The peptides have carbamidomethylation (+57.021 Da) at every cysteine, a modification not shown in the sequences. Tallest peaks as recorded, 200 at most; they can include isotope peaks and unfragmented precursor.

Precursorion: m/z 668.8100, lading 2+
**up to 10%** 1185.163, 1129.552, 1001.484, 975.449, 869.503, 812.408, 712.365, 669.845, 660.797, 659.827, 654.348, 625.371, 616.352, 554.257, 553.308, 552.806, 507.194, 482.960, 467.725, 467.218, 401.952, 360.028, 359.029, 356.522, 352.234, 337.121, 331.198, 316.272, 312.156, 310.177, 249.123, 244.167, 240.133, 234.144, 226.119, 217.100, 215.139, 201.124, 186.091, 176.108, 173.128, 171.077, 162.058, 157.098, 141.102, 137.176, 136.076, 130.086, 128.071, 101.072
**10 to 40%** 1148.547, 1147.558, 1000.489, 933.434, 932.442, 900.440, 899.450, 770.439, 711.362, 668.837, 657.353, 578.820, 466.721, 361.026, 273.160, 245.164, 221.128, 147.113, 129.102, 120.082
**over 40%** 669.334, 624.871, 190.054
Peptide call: (ac)-M(ox)FTSTGSSGLYK - 0.99
Chemical formula: C58H89N13O21S
Precursor mass error: +2.8 ppm
Matched intensity: 37%
Cleavages seen: 8 of 11
Protein: Ubiquitin-associated domain-containing protein 2 (UBAC2, Q8NBM4)
Location: 1-12
Protein's organism: Homo sapiens
Measured neutral mass: 1335.605 Da
Peak labels: 147.113 y1, 310.177 y2, 654.348 y6, 711.362 y7, 812.408 y8, 899.450 y9, 1000.489 y10, 1147.558 y11, 190.054 b1, 337.121 b2, 129.102 y1-18, 130.086 y1-17, 1129.552 y11-18, 507.194 b4-18, 162.058 a1, 120.082 Imm-F, 136.076 Imm-Y, 712.365 y7 M+1, 1001.484 y10 M+1

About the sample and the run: Sample from Homo sapiens. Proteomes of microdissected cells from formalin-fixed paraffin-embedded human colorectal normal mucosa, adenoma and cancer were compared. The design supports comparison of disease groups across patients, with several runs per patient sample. Experimental condition: material: colorectal tissue, microdissected cells (FFPE); clinical group: cancer. Protease for the digest: trypsin. Note that fragmentation was by HCD.